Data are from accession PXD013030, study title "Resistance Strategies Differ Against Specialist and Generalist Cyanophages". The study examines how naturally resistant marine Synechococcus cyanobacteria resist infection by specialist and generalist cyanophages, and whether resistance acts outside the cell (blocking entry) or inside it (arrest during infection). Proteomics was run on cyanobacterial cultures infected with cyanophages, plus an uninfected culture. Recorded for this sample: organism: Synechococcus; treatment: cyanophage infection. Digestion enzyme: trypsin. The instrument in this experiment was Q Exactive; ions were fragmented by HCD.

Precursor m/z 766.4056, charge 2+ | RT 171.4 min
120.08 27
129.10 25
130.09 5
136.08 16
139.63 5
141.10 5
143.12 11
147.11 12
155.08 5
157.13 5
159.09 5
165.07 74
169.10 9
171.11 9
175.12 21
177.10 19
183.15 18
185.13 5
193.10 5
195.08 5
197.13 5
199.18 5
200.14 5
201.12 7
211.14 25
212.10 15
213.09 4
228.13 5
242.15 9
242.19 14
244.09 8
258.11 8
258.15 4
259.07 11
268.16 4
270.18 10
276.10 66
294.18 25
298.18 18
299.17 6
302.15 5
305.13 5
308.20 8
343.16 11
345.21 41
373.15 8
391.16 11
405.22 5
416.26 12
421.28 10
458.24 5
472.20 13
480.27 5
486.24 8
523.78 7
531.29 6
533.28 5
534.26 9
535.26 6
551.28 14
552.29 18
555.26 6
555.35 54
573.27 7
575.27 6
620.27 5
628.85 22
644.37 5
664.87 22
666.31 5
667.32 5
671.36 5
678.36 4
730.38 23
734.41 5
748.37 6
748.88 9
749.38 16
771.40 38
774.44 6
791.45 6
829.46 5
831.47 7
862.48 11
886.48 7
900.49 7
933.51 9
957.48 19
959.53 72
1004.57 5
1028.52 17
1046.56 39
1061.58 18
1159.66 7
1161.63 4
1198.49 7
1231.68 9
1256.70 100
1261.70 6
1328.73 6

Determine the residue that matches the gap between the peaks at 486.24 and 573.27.
It works out to 87.03, which fits serine (S) (residue mass 87.03).

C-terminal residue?
R, that is, arginine.

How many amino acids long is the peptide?
13 residues in total.

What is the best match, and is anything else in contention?
M(ox)QPLSPAFIDQLR
ID confidence: 0.90

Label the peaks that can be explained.
mz,ion
175.12,y1
416.26,y3
531.29,y4
644.37,y5
791.45,y6
862.48,y7
959.53,y8
480.27,y8++
1046.56,y9
523.78,y9++
1256.70,y11
628.85,y11++
276.10,b2
373.15,b3
486.24,b4
573.27,b5
212.10,b2-CH4SO
259.07,b2-NH3
555.26,b5-H2O
458.24,a4
734.41,precursor-CH4SO++
298.18,int(PLS)
120.08,immonium F